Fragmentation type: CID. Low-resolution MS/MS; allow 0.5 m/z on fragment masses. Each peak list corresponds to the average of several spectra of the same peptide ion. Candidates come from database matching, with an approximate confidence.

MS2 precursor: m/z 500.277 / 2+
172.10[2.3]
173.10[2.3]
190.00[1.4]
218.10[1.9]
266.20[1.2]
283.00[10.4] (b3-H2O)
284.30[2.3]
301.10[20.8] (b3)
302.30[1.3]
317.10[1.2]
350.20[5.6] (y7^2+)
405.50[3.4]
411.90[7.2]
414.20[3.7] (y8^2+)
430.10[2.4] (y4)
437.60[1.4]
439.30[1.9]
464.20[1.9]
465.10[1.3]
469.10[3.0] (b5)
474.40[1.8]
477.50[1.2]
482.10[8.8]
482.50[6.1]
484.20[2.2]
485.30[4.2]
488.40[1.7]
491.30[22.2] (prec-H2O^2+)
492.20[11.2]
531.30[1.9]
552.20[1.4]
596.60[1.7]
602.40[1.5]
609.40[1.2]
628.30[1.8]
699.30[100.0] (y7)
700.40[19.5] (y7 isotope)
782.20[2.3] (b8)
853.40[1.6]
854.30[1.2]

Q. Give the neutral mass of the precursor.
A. 998.539 Da, i.e. (m/z − 1.00728) × 2.

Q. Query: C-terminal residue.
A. Lysine, i.e. K.

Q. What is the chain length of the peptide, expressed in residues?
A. It contains 10 residues.

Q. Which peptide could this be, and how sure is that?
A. DGQPATLVAK [almost certain, 99%]

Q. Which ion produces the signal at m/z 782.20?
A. The identity of the m/z 782.20 peak is b8: the first 8 residues (DGQPATLV), charge 1+.